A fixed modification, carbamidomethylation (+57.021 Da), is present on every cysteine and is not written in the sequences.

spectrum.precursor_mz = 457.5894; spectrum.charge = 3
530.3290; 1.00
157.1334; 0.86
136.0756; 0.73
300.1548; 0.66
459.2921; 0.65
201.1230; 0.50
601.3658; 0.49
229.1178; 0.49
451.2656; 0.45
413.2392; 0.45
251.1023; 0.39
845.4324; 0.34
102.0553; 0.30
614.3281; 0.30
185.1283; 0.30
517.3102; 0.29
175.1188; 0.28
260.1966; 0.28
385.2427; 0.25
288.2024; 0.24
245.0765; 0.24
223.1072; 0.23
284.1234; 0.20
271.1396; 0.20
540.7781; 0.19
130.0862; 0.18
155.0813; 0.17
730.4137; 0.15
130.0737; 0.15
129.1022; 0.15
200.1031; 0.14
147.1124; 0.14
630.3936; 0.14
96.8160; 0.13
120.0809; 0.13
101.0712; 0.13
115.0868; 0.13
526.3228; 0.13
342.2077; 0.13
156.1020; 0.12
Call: AIDLIDEAAAQLK
Certainty: 99%
Molecular formula: C60H103N15O21 | Calculated mass: 1369.7453 Da | Precursor error: +0.8 ppm | Share of listed intensity explained: 65% | Bond coverage: 10 of 12 | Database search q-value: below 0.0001 | Measured neutral mass: 1369.746 Da | Stretches of unproven order: A1-I2, A10-Q11
Peak annotations:
101.0712  imm(Q)
102.0553  imm(E)
129.1022  y1-H2O
130.0862  y1-NH3
147.1124  y1
157.1334  a2
185.1283  b2
200.1031  int. AQ
201.1230  int. ID-CO
229.1178  int. ID
245.0765  int. DE
260.1966  y2
271.1396  int. AAQ
300.1548  b3
385.2427  a4
413.2392  b4
459.2921  y4
526.3228  b5
530.3290  y5
601.3658  y6
730.4137  y7
845.4324  y8

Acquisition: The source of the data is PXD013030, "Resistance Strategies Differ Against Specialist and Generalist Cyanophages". Sample conditions: organism: Synechococcus; treatment: cyanophage infection. Protein digestion was performed with trypsin. Instrument used: Q Exactive. Fragmentation used: HCD.